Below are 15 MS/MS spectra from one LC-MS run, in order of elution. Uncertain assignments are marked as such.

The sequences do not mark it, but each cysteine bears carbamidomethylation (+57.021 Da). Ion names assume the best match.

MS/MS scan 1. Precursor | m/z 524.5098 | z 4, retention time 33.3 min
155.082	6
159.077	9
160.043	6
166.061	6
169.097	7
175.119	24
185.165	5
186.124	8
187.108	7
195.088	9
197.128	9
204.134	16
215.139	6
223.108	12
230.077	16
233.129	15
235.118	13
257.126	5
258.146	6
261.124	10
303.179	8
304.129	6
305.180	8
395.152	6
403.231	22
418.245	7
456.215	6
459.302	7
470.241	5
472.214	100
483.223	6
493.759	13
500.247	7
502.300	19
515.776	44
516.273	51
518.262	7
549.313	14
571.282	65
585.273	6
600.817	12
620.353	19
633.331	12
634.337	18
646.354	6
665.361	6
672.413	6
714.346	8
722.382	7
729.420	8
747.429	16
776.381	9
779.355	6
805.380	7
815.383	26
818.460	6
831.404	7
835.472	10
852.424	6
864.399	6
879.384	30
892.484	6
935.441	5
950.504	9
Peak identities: 472.214 [b4], 571.282 [b5], 879.384 [y9], 815.383 [y9-CH4SO], 204.134 [y2], 714.346 [y14++], 186.124 [y2-H2O], 305.180 [y3], 187.108 [y2-NH3], 831.404 [b7], 518.262 [int PYTGV], 646.354 [int PYTGVK], 258.146 [int TGV]
Ranked matches:
#1 RAEDVPYTGVKPTGGM[Oxidation]DTGK (confidence 0.90)
Modified residues: oxidation on M16
Bonds covered: 7 of 19
Protein match: DNA 3'-5' helicase (uvrD, Q1LK20)

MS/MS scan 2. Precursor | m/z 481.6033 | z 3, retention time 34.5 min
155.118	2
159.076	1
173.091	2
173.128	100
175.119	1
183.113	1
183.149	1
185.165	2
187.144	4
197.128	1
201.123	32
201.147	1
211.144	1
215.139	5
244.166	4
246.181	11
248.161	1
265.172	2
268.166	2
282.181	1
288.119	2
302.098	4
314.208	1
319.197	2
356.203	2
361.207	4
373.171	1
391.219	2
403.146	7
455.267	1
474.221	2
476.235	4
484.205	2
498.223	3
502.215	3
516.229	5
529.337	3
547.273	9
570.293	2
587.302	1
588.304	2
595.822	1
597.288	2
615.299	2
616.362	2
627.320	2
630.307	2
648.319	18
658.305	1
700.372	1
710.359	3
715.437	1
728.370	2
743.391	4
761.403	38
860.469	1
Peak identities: 710.359 [b7-H2O], 529.337 [y5], 616.362 [y6], 570.293 [b5], 627.320 [b6], 728.370 [b7], 356.203 [b3], 265.172 [y5++], 319.197 [y3], 700.372 [a7], 248.161 [y2], 715.437 [y7], 455.267 [b4]
Ranked matches:
#1 RQAVDGTVSPIATK (confidence 0.90)
Modified residues: none
Bonds covered: 9 of 13
Protein match: Surface antigen domain-containing protein (Rmet_4756, Q1LE08)
Probably mixed in: TVLTADDVK/2 at m/z 481.26, with 201.123 [b2], 246.181 [y2], 314.208 [b3], 361.207 [y3], 476.235 [y4], 547.273 [y5], 648.319 [y6], 761.403 [y7], 860.469 [y8]

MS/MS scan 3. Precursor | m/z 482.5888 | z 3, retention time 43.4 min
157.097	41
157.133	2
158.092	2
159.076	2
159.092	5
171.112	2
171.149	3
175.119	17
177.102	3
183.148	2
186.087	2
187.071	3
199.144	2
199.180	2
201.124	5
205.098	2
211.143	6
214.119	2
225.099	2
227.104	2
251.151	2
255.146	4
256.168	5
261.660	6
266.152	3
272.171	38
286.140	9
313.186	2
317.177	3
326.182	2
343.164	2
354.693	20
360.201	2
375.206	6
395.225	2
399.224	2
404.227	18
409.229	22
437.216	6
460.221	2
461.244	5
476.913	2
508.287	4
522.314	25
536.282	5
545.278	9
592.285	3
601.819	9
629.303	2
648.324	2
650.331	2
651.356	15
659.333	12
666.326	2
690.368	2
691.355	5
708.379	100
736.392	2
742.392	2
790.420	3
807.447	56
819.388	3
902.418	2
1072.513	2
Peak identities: 175.119 [y1], 659.333 [y11++], 601.819 [y10++], 545.278 [y9++], 266.152 [y4++], 902.418 [y7-NH3], 629.303 [y5-NH3], 650.331 [y11-H2O++], 476.913 [parent-NH3+++], 227.104 [b2-NH3], 1072.513 [y9-NH3], 460.221 [y7++], 158.092 [y1-NH3], 742.392 [y6-NH3]
Ranked matches:
#1 KDLGLCLDEARR (confidence 0.90)
Modified residues: only the fixed ones
Bonds covered: 6 of 11
Protein match: NADP oxidoreductase, coenzyme F420-dependent:6-phosphogluconate dehydrogenase, NAD-binding (Rmet_4459, Q1LEV2)

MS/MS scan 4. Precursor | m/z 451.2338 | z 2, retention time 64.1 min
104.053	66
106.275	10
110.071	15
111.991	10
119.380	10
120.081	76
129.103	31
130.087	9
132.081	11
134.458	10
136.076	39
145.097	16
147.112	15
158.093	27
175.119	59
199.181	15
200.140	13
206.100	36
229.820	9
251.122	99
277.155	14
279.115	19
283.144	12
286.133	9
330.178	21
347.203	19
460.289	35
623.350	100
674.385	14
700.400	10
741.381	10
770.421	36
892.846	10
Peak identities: 623.350 [y5], 251.122 [a2], 120.081 [imm(F)], 104.053 [imm(M)], 175.119 [y1], 136.076 [imm(Y)], 770.421 [y6], 460.289 [y4], 158.093 [y1-NH3], 330.178 [y3-NH3], 347.203 [y3], 279.115 [b2], 277.155 [int YL]
Ranked matches:
#1 MFYLATR (confidence 0.99)
Modified residues: none
Bonds covered: 5 of 6
Protein match: Guanine deaminase (guaD, Q1LQ01)

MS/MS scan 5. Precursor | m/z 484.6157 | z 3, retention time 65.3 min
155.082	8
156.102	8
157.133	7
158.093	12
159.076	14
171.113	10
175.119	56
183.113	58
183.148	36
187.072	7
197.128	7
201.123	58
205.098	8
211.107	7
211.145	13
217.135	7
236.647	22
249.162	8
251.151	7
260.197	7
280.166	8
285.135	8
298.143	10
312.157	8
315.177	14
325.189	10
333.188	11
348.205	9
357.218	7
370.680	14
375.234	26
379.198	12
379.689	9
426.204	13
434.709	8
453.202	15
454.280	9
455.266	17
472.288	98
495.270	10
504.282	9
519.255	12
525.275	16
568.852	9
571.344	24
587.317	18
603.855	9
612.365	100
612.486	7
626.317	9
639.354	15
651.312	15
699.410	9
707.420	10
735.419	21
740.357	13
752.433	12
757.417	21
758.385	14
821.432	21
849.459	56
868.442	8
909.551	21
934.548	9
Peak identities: 612.365 [y11++], 472.288 [y4], 201.123 [a2], 849.459 [b8-H2O], 175.119 [y1], 183.148 [int PL-CO], 375.234 [y3], 236.647 [y4++], 909.551 [y8], 735.419 [b7-H2O], 455.266 [y4-NH3], 525.275 [b5-H2O], 159.076 [int SA], 315.177 [int SAR], 211.145 [int PL], 158.093 [y1-NH3], 325.189 [int PLN], 298.143 [b3-H2O], 568.852 [y10++], 603.855 [y11-NH3++], 454.280 [y4-H2O], 699.410 [y6], 312.157 [b6-NH3++], 211.107 [b2-H2O]
Ranked matches:
#1 EVSARPLNLPTVR (confidence 0.99)
Modified residues: none
Bonds covered: 7 of 12
Protein match: Sulfur/thiosulfate oxidation protein SoxB (soxB, Q1LHT7)

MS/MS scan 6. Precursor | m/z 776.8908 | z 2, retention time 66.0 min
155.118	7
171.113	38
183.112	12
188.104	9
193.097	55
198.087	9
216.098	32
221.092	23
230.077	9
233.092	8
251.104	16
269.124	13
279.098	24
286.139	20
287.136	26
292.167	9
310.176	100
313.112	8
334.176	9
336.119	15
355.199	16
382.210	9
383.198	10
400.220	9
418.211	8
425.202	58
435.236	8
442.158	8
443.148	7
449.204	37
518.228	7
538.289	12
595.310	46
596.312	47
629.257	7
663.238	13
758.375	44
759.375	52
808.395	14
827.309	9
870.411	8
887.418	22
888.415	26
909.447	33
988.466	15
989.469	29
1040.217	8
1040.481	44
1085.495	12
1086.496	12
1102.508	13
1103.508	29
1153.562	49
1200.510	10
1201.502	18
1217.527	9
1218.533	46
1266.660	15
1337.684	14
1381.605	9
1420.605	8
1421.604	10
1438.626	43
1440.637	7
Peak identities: 1153.562 [y10], 1040.481 [y9], 909.447 [y8], 216.098 [b2], 287.136 [b3], 286.139 [int TSP], 1266.660 [y11], 1337.684 [y12], 808.395 [y7], 269.124 [b3-H2O], 383.198 [b4-NH3], 400.220 [b4], 198.087 [b2-H2O], 382.210 [b4-H2O], 188.104 [a2], 418.211 [y3-NH3], 435.236 [y3]
Ranked matches:
#1 QSAILMTNATSPYR (confidence 0.99)
Modified residues: none
Bonds covered: 7 of 13
Protein match: Extra-cytoplasmic solute receptor (bug, Q1LDG7)
Probably mixed in: IGYDNTEYGIDYK/2 at m/z 775.85, with 171.113 [b2], 310.176 [y2], 334.176 [b3], 425.202 [y3], 449.204 [b4], 538.289 [y4], 595.310 [y5], 758.375 [y6], 887.418 [y7], 988.466 [y8], 1102.508 [y9], 1217.527 [y10]

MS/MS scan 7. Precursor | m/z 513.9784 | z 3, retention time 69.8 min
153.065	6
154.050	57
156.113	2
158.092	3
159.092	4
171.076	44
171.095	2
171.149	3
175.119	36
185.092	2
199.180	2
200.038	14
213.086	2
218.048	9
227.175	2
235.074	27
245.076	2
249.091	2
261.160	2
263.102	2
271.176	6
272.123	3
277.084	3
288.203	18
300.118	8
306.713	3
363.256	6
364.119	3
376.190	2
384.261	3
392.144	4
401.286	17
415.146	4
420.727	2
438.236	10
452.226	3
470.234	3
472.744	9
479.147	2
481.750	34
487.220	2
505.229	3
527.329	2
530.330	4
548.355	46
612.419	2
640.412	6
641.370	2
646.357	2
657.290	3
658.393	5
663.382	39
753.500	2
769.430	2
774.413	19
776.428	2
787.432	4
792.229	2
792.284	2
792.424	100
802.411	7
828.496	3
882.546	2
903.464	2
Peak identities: 175.119 [y1], 288.203 [y2], 401.286 [y3], 640.412 [b5], 271.176 [y2-NH3], 658.393 [y5], 787.432 [y6], 530.330 [y4], 384.261 [y3-NH3], 158.092 [y1-NH3], 753.500 [b6], 527.329 [b4], 882.546 [b7], 612.419 [a5]
Ranked matches:
#1 KRLELIEQEIIR (confidence 0.99)
Modified residues: none
Bonds covered: 8 of 11
Protein match: Chaperone protein ClpB (clpB, Q1LLY8)
Probably mixed in: SM[Oxidation]EDFLIR/2 at m/z 513.75, with 235.074 [b2], 364.119 [b3], 479.147 [b4], 548.355 [y4], 663.382 [y5], 792.424 [y6]

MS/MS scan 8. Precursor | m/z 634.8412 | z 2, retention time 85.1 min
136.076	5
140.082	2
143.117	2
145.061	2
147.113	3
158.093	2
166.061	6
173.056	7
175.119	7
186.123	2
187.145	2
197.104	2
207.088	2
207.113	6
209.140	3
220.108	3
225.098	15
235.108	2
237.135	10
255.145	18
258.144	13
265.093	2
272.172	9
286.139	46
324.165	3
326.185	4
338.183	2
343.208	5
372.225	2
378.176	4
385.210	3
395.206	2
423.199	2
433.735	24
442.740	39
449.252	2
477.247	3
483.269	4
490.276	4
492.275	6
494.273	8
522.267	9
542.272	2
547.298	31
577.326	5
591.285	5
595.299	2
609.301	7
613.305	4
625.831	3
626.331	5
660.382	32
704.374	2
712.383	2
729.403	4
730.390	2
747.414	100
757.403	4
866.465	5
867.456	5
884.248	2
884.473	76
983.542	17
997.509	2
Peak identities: 547.298 [y5], 255.145 [y2-NH3], 272.172 [y2], 175.119 [y1], 343.208 [y3], 626.331 [parent-NH3++], 326.185 [y3-NH3], 625.831 [parent-H2O++], 704.374 [b6-H2O], 158.093 [y1-NH3], 997.509 [b9]
Ranked matches:
#1 KDVLEHFGAPR (confidence 0.90)
Modified residues: none
Bonds covered: 4 of 10
Protein match: Lipoprotein (Rmet_0919, Q1LPX1)

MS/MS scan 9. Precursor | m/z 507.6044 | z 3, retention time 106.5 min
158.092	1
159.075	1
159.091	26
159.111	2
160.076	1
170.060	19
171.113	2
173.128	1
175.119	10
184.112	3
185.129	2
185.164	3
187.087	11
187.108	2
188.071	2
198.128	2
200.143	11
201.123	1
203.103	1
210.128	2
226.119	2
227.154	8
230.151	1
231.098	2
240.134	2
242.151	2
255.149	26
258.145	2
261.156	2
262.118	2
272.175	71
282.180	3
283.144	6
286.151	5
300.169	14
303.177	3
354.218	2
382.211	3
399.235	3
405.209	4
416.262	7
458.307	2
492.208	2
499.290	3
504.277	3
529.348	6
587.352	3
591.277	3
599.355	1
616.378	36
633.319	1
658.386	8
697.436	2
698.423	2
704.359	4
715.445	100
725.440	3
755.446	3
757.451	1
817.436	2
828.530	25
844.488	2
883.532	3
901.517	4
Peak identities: 405.209 [y4], 704.359 [b6], 504.277 [y5], 591.277 [b5], 231.098 [b2], 492.208 [b4], 261.156 [y2], 633.319 [y6], 203.103 [a2]
Ranked matches:
#1 TEFNVILAEVGSNK (confidence 0.90)
Modified residues: none
Bonds covered: 8 of 13
Protein match: Large ribosomal subunit protein bL12 (rplL, Q1LI19)
Probably mixed in: WIVSLLQR/2 at m/z 507.81, with 175.119 [y1], 300.169 [b2], 303.177 [y2], 416.262 [y3], 529.348 [y4], 599.355 [b5], 616.378 [y5], 715.445 [y6], 828.530 [y7]

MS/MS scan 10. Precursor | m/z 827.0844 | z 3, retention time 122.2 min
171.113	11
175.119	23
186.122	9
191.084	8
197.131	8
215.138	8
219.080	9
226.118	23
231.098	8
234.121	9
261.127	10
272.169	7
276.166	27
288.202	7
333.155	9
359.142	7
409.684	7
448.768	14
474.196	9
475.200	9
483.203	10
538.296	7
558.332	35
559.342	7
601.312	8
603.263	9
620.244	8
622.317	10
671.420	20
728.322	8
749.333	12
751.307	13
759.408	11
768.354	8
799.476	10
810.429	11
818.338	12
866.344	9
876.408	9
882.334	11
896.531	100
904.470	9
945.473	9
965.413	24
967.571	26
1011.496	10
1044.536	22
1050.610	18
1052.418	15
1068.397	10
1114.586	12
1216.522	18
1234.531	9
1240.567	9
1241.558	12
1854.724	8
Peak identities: 896.531 [y9], 558.332 [y6], 967.571 [y10], 965.413 [b9], 175.119 [y1], 226.118 [int PQ], 671.420 [y7], 1050.610 [y11-CH4SO], 448.768 [y9++], 749.333 [b7], 1114.586 [y11], 818.338 [b8-H2O], 171.113 [a2], 261.127 [int LM[Oxidation]], 799.476 [y8], 603.263 [b6-H2O], 474.196 [b5], 1234.531 [b12-H2O], 219.080 [int M[Oxidation]A], 191.084 [int M[Oxidation]A-CO], 538.296 [int PQLGAA], 288.202 [y2]
Ranked matches:
#1 TPM[Oxidation]GAFQSELSSLM[Oxidation]APQLGAAAIR (confidence 0.90)
Modified residues: oxidation on M3 and oxidation on M14
Bonds covered: 11 of 23
Protein match: Acetyl-CoA acetyltransferase (atoB, Q1LS84)

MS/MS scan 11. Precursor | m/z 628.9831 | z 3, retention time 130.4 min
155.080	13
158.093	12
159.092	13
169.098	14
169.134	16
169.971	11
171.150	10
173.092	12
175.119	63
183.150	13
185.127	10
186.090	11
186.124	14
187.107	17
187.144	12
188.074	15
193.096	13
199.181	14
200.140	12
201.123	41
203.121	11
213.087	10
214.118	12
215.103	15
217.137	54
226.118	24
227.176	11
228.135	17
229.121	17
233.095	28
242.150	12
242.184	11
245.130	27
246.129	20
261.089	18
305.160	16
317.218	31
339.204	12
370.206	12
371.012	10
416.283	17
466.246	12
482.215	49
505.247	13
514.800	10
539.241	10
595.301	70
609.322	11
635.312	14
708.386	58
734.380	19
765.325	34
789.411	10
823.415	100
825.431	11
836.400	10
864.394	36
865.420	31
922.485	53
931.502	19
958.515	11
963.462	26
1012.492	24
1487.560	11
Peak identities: 823.415 [y6], 595.301 [y4], 175.119 [y1], 708.386 [y5], 922.485 [y7], 482.215 [y3], 201.123 [int DI-CO], 864.394 [b7], 765.325 [b6], 233.095 [a2], 963.462 [b8], 261.089 [b2], 229.121 [int DI], 187.107 [int DV-CO], 305.160 [y2-NH3], 215.103 [int DV], 199.181 [int II-CO], 158.093 [y1-NH3], 609.322 [y10-H2O++], 227.176 [int II], 836.400 [a7]
Ranked matches:
#1 MEFNKDVVVDIICFR (confidence 0.99)
Modified residues: only the fixed ones
Bonds covered: 9 of 14
Protein match: 2-oxoglutarate dehydrogenase E1 component (sucA, Q1LLP7)

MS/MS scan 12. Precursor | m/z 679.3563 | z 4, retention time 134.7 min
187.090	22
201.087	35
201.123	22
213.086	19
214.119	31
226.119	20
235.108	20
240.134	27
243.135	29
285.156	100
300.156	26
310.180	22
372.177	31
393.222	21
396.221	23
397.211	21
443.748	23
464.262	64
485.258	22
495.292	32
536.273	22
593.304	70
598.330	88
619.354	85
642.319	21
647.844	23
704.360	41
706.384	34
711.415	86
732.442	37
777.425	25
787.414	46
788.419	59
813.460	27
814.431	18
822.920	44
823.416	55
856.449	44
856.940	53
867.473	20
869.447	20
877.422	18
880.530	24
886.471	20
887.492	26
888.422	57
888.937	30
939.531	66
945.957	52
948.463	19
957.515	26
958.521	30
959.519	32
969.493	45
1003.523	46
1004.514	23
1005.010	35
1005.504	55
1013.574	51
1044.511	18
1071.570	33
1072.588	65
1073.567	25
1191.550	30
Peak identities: 598.330 [b5], 711.415 [b6], 593.304 [y5], 939.531 [b8], 464.262 [y4], 823.416 [y15++ isotope], 1005.504 [b18++ isotope], 945.957 [y17++], 1003.523 [y9], 969.493 [b17++], 856.449 [b15++], 822.920 [y15++], 1005.010 [b18++], 706.384 [y6], 777.425 [y7], 393.222 [y3]
Ranked matches:
#1 RLNVDLIDMGVVRDDPEALEAAFR (confidence 0.90)
Modified residues: none
Bonds covered: 11 of 23
Protein match: Molybdopterin molybdenumtransferase (moeA, Q1LKK6)
Probably mixed in: RVFIMDDADQLLPAYLR/3 at m/z 679.36, with 619.354 [y5], 732.442 [y6], 877.422 [b7], 948.463 [b8], 1191.550 [b10]

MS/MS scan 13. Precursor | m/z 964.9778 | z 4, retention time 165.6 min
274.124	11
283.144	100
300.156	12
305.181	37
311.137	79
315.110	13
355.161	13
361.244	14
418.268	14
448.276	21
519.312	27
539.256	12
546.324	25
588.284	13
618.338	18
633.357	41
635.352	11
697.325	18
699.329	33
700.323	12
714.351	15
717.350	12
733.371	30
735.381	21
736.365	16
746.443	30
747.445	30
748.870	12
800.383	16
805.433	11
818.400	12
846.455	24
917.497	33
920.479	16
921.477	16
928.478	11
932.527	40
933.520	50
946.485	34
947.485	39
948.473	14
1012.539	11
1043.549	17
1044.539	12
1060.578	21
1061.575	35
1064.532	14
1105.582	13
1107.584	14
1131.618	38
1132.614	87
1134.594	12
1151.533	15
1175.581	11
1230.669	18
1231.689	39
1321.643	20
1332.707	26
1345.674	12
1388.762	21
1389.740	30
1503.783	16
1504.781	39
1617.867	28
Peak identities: 917.497 [y9], 733.371 [y7], 846.455 [y8], 1321.643 [y12], 618.338 [y6], 1064.532 [y10], 588.284 [y11-NH3++], 748.870 [b13++], 1175.581 [y11-NH3], 274.124 [b2]
Ranked matches:
#1 LCGFDVGLDKPFFLIAGPCVIESEQM[Oxidation]ALDTAGELK (confidence 0.60)
#2 none of these (confidence 0.40)

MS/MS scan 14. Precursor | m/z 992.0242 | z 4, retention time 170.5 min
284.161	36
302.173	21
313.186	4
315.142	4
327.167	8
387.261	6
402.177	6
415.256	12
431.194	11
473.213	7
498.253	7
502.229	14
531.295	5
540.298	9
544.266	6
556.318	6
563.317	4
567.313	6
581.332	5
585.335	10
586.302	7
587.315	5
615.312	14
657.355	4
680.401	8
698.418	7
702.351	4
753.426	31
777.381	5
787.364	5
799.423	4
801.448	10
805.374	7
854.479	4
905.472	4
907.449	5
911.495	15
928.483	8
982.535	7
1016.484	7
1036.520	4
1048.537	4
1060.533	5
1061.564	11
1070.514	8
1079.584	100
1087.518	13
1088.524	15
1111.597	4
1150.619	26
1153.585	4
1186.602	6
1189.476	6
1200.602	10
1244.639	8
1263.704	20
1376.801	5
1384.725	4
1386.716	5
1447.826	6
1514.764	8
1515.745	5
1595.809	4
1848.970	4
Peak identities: 1079.584 [y11], 284.161 [b3-H2O], 753.426 [y7], 1150.619 [y12], 302.173 [b3], 1263.704 [y13], 911.495 [y9], 502.229 [int PGFEA], 615.312 [int PGFEAI], 415.256 [b4], 1061.564 [y11-H2O], 431.194 [int PGFE], 585.335 [y5], 540.298 [y11++], 680.401 [b7-H2O], 327.167 [int PAGT], 698.418 [b7], 498.253 [int PTVAE], 473.213 [int SWQA], 982.535 [y10], 387.261 [a4], 1447.826 [y15], 402.177 [int SWQ], 531.295 [y11-H2O++], 581.332 [b6-H2O], 1376.801 [y14], 854.479 [y8], 1848.970 [y18], 313.186 [int QAI]
Ranked matches:
#1 TSLLPSVPTVAESGYPGFEAISWQAILAPAGTPAPVVDR (confidence 0.90)
Modified residues: none
Bonds covered: 14 of 38
Protein match: Extra-cytoplasmic Solute Receptor (bug, Q1LRT4)

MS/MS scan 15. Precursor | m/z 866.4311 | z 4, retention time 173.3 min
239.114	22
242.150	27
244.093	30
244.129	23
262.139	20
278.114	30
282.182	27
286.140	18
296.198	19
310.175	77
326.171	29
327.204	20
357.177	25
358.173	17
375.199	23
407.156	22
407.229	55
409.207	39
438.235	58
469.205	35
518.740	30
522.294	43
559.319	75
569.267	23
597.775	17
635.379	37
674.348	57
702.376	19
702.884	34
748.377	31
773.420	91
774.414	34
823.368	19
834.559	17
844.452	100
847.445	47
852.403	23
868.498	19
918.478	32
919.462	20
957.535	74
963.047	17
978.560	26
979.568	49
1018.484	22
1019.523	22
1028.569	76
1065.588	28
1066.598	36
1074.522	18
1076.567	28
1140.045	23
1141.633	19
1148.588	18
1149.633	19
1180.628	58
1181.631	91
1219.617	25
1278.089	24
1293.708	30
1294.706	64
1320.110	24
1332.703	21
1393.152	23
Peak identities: 847.445 [y7], 918.478 [y8], 748.377 [y6], 1219.617 [y11], 1019.523 [y9], 1332.703 [y12], 1148.588 [y10]
Ranked matches:
#1 TVGDISCTCPVASTAATPVEIIAETAVTEITER (confidence 0.60)
#2 none of these (confidence 0.40)

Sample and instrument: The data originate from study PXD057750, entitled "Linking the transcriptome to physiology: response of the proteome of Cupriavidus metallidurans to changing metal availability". The biological source of the sample is Cupriavidus metallidurans CH34. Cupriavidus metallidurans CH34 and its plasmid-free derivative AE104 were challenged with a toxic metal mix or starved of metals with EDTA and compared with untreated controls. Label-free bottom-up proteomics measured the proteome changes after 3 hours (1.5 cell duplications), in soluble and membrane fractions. Sample conditions: medium: Tris-buffered mineral salt medium with sodium gluconate. Protein digestion was performed with trypsin. Acquired on Orbitrap Exploris 480 with HCD.